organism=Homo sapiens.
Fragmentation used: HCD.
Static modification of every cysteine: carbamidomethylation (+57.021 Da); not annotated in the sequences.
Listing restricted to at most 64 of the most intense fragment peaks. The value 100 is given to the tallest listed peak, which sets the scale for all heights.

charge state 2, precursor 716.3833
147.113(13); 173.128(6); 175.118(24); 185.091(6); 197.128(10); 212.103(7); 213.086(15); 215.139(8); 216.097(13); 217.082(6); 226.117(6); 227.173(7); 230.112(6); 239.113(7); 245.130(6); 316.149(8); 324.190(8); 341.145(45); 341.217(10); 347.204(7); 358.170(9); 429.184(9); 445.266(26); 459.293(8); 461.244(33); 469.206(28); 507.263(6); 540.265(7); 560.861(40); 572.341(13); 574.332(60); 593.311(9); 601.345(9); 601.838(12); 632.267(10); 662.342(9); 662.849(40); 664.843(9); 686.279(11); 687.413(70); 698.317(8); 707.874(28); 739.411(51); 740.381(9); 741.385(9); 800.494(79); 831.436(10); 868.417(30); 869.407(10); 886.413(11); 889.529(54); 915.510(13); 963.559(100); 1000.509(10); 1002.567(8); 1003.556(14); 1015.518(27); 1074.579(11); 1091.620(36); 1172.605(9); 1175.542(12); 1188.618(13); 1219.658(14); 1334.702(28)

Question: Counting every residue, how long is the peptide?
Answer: Length: 12 residues.

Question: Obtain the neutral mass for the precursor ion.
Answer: Mass (neutral) 1430.752 Da, computed as (m/z − 1.00728) × 2.

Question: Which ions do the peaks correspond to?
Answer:
m/z 175.118: y1
m/z 185.091: a2
m/z 213.086: b2
m/z 216.097: internal NT
m/z 227.173: internal LI
m/z 341.145: b3
m/z 341.217: internal ILN
m/z 347.204: y3
m/z 461.244: y4
m/z 469.206: b4
m/z 574.332: y5
m/z 601.345: y10-H2O²⁺
m/z 632.267: b5
m/z 687.413: y6
m/z 707.874: p-NH3²⁺
m/z 800.494: y7
m/z 963.559: y8
m/z 1074.579: y9-NH3
m/z 1091.620: y9
m/z 1334.702: y11

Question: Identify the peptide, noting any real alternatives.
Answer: PDQQYLILNTAR 99%

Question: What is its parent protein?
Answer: Vacuolar protein sorting-associated protein 35 (VPS35, Q96QK1), residues 503 to 514.

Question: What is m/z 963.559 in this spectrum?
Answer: The peak at m/z 963.559 is assigned to y8, which represents the last 8 residues (YLILNTAR), charge 1+.

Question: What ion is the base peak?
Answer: m/z 963.559 is labelled y8, which refers to the last 8 residues (YLILNTAR), charge 1+.